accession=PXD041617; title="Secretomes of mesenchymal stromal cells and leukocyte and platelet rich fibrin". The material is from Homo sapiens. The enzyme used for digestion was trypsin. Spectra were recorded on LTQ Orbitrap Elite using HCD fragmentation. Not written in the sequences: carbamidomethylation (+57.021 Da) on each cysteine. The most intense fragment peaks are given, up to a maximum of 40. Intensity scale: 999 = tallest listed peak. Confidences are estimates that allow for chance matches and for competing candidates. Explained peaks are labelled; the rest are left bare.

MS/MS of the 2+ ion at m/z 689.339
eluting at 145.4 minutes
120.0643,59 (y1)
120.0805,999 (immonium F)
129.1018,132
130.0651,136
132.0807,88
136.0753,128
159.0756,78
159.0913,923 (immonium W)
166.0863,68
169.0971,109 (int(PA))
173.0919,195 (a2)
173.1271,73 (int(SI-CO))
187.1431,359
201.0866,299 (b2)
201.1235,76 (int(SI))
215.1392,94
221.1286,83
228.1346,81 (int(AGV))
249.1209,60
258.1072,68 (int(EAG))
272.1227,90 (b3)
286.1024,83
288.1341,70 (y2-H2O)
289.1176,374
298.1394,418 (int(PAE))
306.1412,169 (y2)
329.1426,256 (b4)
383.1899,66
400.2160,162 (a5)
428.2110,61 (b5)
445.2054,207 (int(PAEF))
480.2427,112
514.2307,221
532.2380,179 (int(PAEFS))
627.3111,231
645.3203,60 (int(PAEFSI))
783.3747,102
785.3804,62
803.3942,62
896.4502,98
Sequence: AEAGVPAEFSIWT
Certainty: 0.99
Chemical formula: C64H92N14O20; Monoisotopic mass: 1376.6612 Da; Intensity explained: 63%; Bond coverage: 6 of 12; Protein's organism: Homo sapiens; Measured neutral mass: 1376.663 Da